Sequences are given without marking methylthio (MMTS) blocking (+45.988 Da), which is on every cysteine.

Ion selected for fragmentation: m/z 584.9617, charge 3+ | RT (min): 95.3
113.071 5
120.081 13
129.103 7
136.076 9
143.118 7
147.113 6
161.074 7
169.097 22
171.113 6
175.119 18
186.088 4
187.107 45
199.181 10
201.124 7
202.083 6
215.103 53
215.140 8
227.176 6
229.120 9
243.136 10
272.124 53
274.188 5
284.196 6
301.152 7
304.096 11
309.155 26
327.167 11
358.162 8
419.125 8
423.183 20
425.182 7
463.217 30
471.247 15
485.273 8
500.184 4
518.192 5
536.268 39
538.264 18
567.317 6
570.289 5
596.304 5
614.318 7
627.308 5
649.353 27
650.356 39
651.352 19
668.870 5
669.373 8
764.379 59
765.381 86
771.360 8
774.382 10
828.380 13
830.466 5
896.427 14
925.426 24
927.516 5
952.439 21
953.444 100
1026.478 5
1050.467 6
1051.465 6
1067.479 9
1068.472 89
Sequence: EANSIVITPGYGLCAAK, probability 90%
Mods: only the fixed ones | Elemental formula: C76H125N19O24S2 | Calculated monoisotopic mass: 1751.8586 Da | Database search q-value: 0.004 | Organism: Rattus norvegicus
Labelled peaks:
147.113 → y1+
771.360 → y7+
828.380 → y8+
925.426 → y9+
463.217 → y9++
1026.478 → y10+
570.289 → y11++
614.318 → b6+
129.103 → y1-H2O+
201.124 → y2-NH3+
596.304 → b6-H2O+
136.076 → Y immonium
Further peaks fit a co-eluting peptide: VDGMDILCVR, 2+, precursor 583.77. Ions: y1+ 175.119, b2+ 215.103, b3+ 272.124, y2+ 274.188, y3+ 423.183, b5+ 518.192, y4+ 536.268, y5+ 649.353, y6+ 764.379, y9+ 1067.479

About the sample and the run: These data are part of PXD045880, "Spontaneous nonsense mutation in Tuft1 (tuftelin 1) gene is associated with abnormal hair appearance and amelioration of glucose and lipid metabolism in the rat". The biological source of the sample is Rattus norvegicus. Digested with trypsin. Run on Orbitrap Exploris 480, fragmented with HCD.